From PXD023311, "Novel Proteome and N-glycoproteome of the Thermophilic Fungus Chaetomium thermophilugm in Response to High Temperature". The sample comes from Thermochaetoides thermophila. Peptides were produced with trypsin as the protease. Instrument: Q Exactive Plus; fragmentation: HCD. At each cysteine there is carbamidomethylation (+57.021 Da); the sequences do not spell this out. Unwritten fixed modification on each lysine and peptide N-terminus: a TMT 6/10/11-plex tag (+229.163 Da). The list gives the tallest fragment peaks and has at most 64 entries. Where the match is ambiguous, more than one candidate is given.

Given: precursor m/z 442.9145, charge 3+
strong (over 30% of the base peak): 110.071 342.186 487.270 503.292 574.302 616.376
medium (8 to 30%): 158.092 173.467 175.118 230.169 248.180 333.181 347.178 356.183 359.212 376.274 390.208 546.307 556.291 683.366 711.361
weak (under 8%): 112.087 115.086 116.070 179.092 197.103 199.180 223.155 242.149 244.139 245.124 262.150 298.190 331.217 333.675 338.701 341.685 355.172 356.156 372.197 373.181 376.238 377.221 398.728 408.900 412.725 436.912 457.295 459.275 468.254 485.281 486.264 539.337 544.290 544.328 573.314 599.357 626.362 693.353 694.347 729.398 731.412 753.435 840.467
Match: EQSHILQSR 99%
Mods: only the fixed ones | Monoisotopic mass: 1325.7255 Da | Intensity explained: 76% | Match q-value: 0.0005 | Protein's organism: Chaetomium thermophilum | Precursor neutral mass: 1325.722 Da | Order not shown by the fragments: none
Fragment annotation: 175.118: y1, 262.150: y2, 390.208: y3, 503.292: y4, 616.376: y5, 753.435: y6, 377.221: y6^2, 840.467: y7, 359.212: b1, 487.270: b2, 574.302: b3, 711.361: b4, 356.183: b4^2, 412.725: b5^2, 158.092: y1-NH3, 244.139: y2-H2O, 245.124: y2-NH3, 372.197: y3-H2O, 373.181: y3-NH3, 485.281: y4-H2O, 486.264: y4-NH3, 556.291: b3-H2O, 693.353: b4-H2O, 347.178: b4-H2O^2, 331.217: a1, 459.275: a2, 546.307: a3, 683.366: a4, 436.912: p-H2O^3, 242.149: int(LQ), 110.071: immonium H, 112.087: immonium R-NH3, 230.169: intact tag